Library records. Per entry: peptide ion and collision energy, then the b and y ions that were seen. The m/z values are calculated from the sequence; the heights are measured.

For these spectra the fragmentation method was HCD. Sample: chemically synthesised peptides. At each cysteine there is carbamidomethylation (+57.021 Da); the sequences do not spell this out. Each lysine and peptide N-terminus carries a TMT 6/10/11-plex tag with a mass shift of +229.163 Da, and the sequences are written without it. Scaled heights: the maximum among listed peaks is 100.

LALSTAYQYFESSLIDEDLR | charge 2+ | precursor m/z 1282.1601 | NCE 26
• 288.203;100.0 (y2)
• 532.273;42.0 (y4)
• 527.375;32.0 (b3)
• 343.254;26.0 (b1)
• 414.291;25.0 (b2)
• 786.492;25.0 (b6)
• 715.455;19.0 (b5)
• 614.407;18.0 (b4)
• 949.556;16.0 (b7)
• 1077.614;16.0 (b8)
• 647.299;15.0 (y5)
• 1240.677;14.0 (b9)
• 175.119;12.0 (y1)
• 1047.532;12.0 (y9)
• 403.230;8.0 (y3)
• 1176.574;8.0 (y10)
• 760.384;6.0 (y6)
• 1486.706;6.0 (y12)
• 960.500;5.0 (y8)
• 1323.643;5.0 (y11)
• 1516.788;5.0 (b11)
• 873.468;3.0 (y7)
• 1614.765;3.0 (y13)
• 1777.828;3.0 (y14)

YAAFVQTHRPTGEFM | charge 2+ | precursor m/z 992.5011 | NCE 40
• 393.234;100.0 (b1)
• 535.308;91.0 (b3)
• 464.271;83.0 (b2)
• 682.376;78.0 (b4)
• 781.445;37.0 (b5)
• 909.503;25.0 (b6)
• 681.291;20.0 (y6)
• 974.451;14.0 (y8)
• 837.392;13.0 (y7)
• 1010.551;12.0 (b7)
• 297.127;11.0 (y2)
• 652.359;10.0 (b9^2)
• 1075.499;9.0 (y9)
• 1203.557;8.0 (y10)
• 1302.626;7.0 (y11)
• 1591.769;6.0 (y14)
• 1147.610;5.0 (b8)
• 1449.694;5.0 (y12)
• 150.058;4.0 (y1)
• 844.441;4.0 (b13^2)
• 574.309;3.0 (b8^2)
• 1520.731;3.0 (y13)

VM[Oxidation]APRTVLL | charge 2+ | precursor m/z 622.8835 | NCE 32
• 557.336;100.0 (b8^2)
• 329.239;81.0 (b1)
• 245.186;42.0 (y2)
• 916.528;38.0 (y8)
• 698.456;31.0 (y6)
• 400.736;28.0 (b5^2)
• 451.260;24.0 (b6^2)
• 500.794;24.0 (b7^2)
• 547.311;23.0 (b3)
• 769.493;20.0 (y7)
• 476.274;16.0 (b2)
• 132.102;7.0 (y1)

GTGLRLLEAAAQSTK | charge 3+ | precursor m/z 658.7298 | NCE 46
• 376.276;100.0 (y1)
• 564.355;80.7 (y3)
• 445.261;60.3 (b3)
• 535.332;57.8 (b8^2)
• 477.323;53.0 (y2)
• 357.727;44.6 (b5^2)
• 558.345;42.2 (b4)
• 570.851;34.9 (b9^2)
• 606.369;34.9 (b10^2)
• 692.414;33.7 (y4)
• 763.451;26.5 (y5)
• 388.239;20.5 (b2)
• 705.917;18.1 (b12^2)
• 641.888;16.9 (b11^2)
• 287.192;15.7 (b1)
• 834.488;13.3 (y6)
• 905.525;10.8 (y7)
• 1069.657;9.6 (b8)
• 470.811;8.4 (b7^2)
• 714.446;7.2 (b5)
• 414.269;6.0 (b6^2)
• 749.433;6.0 (b13^2)
• 1211.731;6.0 (b10)
• 1282.768;6.0 (b11)
• 1034.568;4.8 (y8)
• 1140.694;4.8 (b9)
• 1147.652;3.6 (y9)
• 239.165;2.4 (y2^2)
• 765.464;2.4 (y12^2)
• 827.530;2.4 (b6)
• 940.614;2.4 (b7)
• 1410.827;2.4 (b12)

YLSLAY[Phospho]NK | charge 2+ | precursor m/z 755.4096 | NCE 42
• 393.234;100.0 (b1)
• 593.350;58.0 (b3)
• 506.318;47.0 (b2)
• 376.276;35.0 (y1)
• 706.434;32.0 (b4)
• 490.319;26.0 (y2)
• 777.471;26.0 (b5)
• 804.385;17.0 (y4)
• 733.348;14.0 (y3)
• 1004.502;12.0 (y6)
• 917.469;7.0 (y5)
• 1117.586;5.0 (y7)
• 1020.500;4.0 (b6)
• 1134.543;3.0 (b7)

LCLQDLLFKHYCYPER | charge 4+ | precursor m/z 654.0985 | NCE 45
• 503.285;100.0 (b2)
• 859.455;81.0 (b5)
• 175.119;54.0 (y1)
• 343.254;53.0 (b1)
• 616.369;33.0 (b3)
• 724.308;28.0 (y5)
• 887.372;27.0 (y6)
• 401.214;19.0 (y3)
• 1024.431;17.0 (y7)
• 972.539;14.0 (b6)
• 564.278;12.0 (y4)
• 744.428;11.0 (b4)
• 764.882;11.0 (y9^2)
• 821.424;6.0 (y10^2)
• 1085.623;6.0 (b7)
• 691.348;5.0 (y8^2)
• 795.478;5.0 (b9^2)
• 877.966;3.0 (y11^2)
• 1232.691;3.0 (b8)
• 304.162;2.0 (y2)
• 512.719;1.0 (y7^2)

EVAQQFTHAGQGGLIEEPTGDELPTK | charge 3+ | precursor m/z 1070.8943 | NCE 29
• 574.376;100.0 (y3)
• 1186.652;88.6 (y9)
• 827.431;54.3 (b14^2)
• 1013.016;48.6 (b17^2)
• 770.889;45.7 (b13^2)
• 883.973;34.3 (b15^2)
• 948.494;34.3 (b16^2)
• 1033.552;31.4 (b7)
• 713.867;28.6 (b11^2)
• 621.327;22.9 (b9^2)
• 1444.737;22.9 (y11)
• 585.809;20.0 (b8^2)
• 687.460;20.0 (y4)
• 816.503;20.0 (y5)
• 932.504;20.0 (b6)
• 785.435;17.1 (b5)
• 1170.610;17.1 (b8)
• 1315.694;17.1 (y10)
• 359.213;14.3 (b1)
• 376.276;14.3 (y1)
• 649.838;14.3 (b10^2)
• 657.377;14.3 (b4)
• 742.378;14.3 (b12^2)
• 988.551;14.3 (y7)
• 658.351;11.4 (y10^2)
• 1089.599;11.4 (y8)
• 1241.648;11.4 (b9)
• 1426.728;11.4 (b11)
• 1557.821;11.4 (y12)
• 458.281;8.6 (b2)
• 529.318;8.6 (b3)
• 931.530;8.6 (y6)
• 1298.669;8.6 (b10)
• 593.829;5.7 (y9^2)
• 1198.090;5.7 (b21^2)
• 1262.611;5.7 (b22^2)
• 1319.153;5.7 (b23^2)
• 1784.948;5.7 (y15)
• 477.323;2.9 (y2)
• 1061.542;2.9 (b18^2)
• 1140.577;2.9 (b20^2)
• 1653.855;2.9 (b14)
• 1727.927;2.9 (y14)
• 1970.028;2.9 (y17)

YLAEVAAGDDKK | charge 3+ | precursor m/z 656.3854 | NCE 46
• 393.234;100.0 (b1)
• 706.397;65.0 (b4)
• 506.318;52.0 (b2)
• 577.355;37.0 (b3)
• 376.276;33.0 (y1)
• 367.270;24.0 (y2^2)
• 805.466;18.0 (b5)
• 733.534;13.0 (y2)
• 424.784;12.0 (y3^2)
• 876.503;9.0 (b6)
• 848.561;5.0 (y3)
• 1091.646;5.0 (y6)
• 1162.683;5.0 (y7)
• 581.845;4.0 (y7^2)
• 1020.609;4.0 (y5)
• 510.808;3.0 (y5^2)
• 947.540;3.0 (b7)
• 1004.561;3.0 (b8)
• 1234.615;3.0 (b10)
• 546.327;2.0 (y6^2)
• 631.379;2.0 (y8^2)
• 1119.588;2.0 (b9)
• 1261.752;2.0 (y8)
• 482.297;1.0 (y4^2)
• 731.419;1.0 (y10^2)
• 963.588;1.0 (y4)

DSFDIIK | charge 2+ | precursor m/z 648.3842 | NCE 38
• 694.325;100.0 (b4)
• 376.276;63.0 (y1)
• 602.444;41.0 (y3)
• 345.197;37.0 (b1)
• 807.409;30.0 (b5)
• 489.360;29.0 (y2)
• 432.229;16.0 (b2)
• 920.493;15.0 (b6)
• 717.471;12.0 (y4)
• 951.571;12.0 (y6)
• 579.298;10.0 (b3)
• 864.539;5.0 (y5)
• 432.773;2.0 (y5^2)

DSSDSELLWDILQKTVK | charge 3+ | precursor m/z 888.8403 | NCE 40
• 850.363;100.0 (b6)
• 963.447;80.0 (b7)
• 634.288;67.0 (b4)
• 376.276;53.0 (y1)
• 1076.531;53.0 (b8)
• 576.392;33.0 (y3)
• 1377.637;33.0 (b10)
• 345.197;31.0 (b1)
• 644.442;29.0 (y7^2)
• 475.344;20.0 (y2)
• 721.320;20.0 (b5)
• 933.650;19.0 (y4)
• 1061.708;15.0 (y5)
• 1174.792;15.0 (y6)
• 587.900;14.0 (y6^2)
• 432.229;9.0 (b2)
• 531.358;9.0 (y5^2)
• 794.995;8.0 (y9^2)
• 1402.903;8.0 (y8)
• 467.328;7.0 (y4^2)
• 519.261;7.0 (b3)
• 1287.876;7.0 (y7)
• 1262.610;6.0 (b9)
• 1588.983;6.0 (y9)
• 851.537;5.0 (y10^2)
• 1490.721;5.0 (b11)
• 701.955;3.0 (y8^2)
• 908.079;3.0 (y11^2)
• 1016.116;3.0 (y13^2)
• 1045.065;3.0 (b14^2)
• 1095.588;3.0 (b15^2)
• 1603.805;3.0 (b12)

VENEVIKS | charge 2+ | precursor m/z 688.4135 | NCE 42
• 701.367;100.0 (b4)
• 800.435;69.0 (b5)
• 463.308;56.0 (y2)
• 329.239;44.0 (b1)
• 458.281;44.0 (b2)
• 576.392;40.0 (y3)
• 572.324;32.0 (b3)
• 913.519;30.0 (b6)
• 675.460;23.0 (y4)
• 1047.588;20.0 (y7)
• 635.892;17.0 (b7^2)
• 918.546;13.0 (y6)
• 804.503;11.0 (y5)

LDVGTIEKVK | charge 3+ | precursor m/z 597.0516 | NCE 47
• 458.281;100.0 (b2)
• 376.276;57.0 (y1)
• 343.254;28.0 (b1)
• 475.344;25.0 (y2)
• 715.419;17.0 (b5)
• 614.371;16.0 (b4)
• 557.350;14.0 (b3)
• 416.805;9.0 (y3^2)
• 828.503;8.0 (b6)
• 957.545;8.0 (b7)
• 666.437;7.0 (y8^2)
• 616.903;6.0 (y7^2)
• 657.905;5.0 (b8^2)
• 961.645;5.0 (y4)
• 481.326;4.0 (y4^2)
• 832.602;4.0 (y3)
• 723.950;3.0 (y9^2)
• 537.868;2.0 (y5^2)
• 588.392;2.0 (y6^2)
• 707.440;2.0 (b9^2)
• 1232.798;2.0 (y7)

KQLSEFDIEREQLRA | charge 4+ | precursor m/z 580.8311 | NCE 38
• 653.874;100.0 (b7^2)
• 507.788;71.2 (y8^2)
• 522.826;28.8 (b5^2)
• 358.247;13.6 (b2^2)
• 386.725;11.9 (y6^2)
• 414.789;10.2 (b3^2)
• 458.305;10.2 (b4^2)
• 616.341;10.2 (y5)
• 654.695;10.2 (b12^3)
• 294.218;8.5 (b1^2)
• 487.299;8.5 (y4)
• 638.836;8.5 (y10^2)
• 596.361;6.8 (b6^2)
• 692.389;6.8 (b13^3)
• 710.416;5.1 (b8^2)
• 746.873;5.1 (y12^2)
• 774.937;5.1 (b9^2)
• 867.444;5.1 (y14^2)
• 359.240;3.4 (y3)
• 568.994;3.4 (b10^3)
• 612.009;3.4 (b11^3)
• 703.357;3.4 (y11^2)
• 803.415;3.4 (y13^2)
• 246.156;1.7 (y2)
• 565.302;1.7 (y9^2)